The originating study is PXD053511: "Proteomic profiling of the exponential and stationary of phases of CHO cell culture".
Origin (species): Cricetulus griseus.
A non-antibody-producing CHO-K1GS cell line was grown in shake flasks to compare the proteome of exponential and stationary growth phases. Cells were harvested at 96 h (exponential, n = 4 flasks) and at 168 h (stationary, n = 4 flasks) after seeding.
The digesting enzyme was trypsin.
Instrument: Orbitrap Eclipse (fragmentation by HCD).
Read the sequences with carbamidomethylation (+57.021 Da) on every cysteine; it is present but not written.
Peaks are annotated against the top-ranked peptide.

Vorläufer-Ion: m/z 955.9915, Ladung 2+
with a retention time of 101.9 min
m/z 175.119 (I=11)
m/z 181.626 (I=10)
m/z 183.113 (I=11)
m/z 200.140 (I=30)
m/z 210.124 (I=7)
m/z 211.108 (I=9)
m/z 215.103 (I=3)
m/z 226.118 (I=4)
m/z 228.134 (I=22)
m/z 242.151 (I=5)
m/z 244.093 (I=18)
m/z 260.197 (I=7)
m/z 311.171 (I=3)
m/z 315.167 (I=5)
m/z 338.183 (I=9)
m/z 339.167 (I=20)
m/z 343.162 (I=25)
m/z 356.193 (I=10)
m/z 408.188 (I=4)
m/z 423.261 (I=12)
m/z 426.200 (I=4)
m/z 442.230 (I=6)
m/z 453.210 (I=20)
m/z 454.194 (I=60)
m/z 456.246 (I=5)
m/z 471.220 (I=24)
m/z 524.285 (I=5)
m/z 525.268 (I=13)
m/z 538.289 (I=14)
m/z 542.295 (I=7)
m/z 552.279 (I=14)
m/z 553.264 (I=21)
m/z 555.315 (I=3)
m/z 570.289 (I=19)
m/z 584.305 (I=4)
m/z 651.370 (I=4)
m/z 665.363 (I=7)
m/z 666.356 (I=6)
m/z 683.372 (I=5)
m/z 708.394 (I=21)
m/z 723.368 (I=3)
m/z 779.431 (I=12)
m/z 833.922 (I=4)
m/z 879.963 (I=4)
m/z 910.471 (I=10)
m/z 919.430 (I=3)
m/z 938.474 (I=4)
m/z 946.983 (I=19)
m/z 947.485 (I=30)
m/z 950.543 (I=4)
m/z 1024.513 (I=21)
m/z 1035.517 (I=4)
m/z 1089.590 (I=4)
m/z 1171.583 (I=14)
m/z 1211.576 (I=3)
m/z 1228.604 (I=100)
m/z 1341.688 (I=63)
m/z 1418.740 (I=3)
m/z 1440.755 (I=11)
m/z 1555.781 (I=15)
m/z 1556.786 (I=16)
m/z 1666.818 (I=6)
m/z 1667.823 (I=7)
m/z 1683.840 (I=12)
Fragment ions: 260.197 = y2 +LK | 423.261 = y3 +Y | 538.289 = y4 +D | 651.370 = y5 +L | 708.394 = y6 +G | 779.431 = y7 +A | 910.471 = y8 +M | 1024.513 = y9 +N | 1171.583 = y10 +F | 1228.604 = y11 +G | 1341.688 = y12 +I | 1440.755 = y13 +V | 1555.781 = y14 +D | 1683.840 = y15 +Q | 228.134 = b2 +QV | 356.193 = b3 +Q | 471.220 = b4 +D | 570.289 = b5 +V | 683.372 = b6 +I | 1211.576 = y11-NH3 | 1666.818 = y15-NH3 | 210.124 = b2-H2O | 211.108 = b2-NH3 | 338.183 = b3-H2O | 339.167 = b3-NH3 | 453.210 = b4-H2O | 454.194 = b4-NH3 | 552.279 = b5-H2O | 553.264 = b5-NH3 | 665.363 = b6-H2O | 723.368 = b7-NH3 | 200.140 = a2 | 542.295 = a5 | 946.983 = prec-H2O^2+ | 215.103 = internal DV | 242.151 = internal AGL | 244.093 = internal QD | 343.162 = internal VQD | 442.230 = internal VQDV | 456.246 = internal QDVI | 947.485 = prec-H2O^2+ iso1 | 1556.786 = y14 iso1 | 1667.823 = y15-NH3 iso1
Rank 1: QVQDVIGFNMAGLDYLK (confidence 0.99)
Modified residues: none
Calculated monoisotopic mass: 1909.9608 Da
Bonds covered: 14 of 16
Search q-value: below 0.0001
Measured neutral mass: 1909.968 Da
Stretches of unproven order: Q1-V2, L16-K17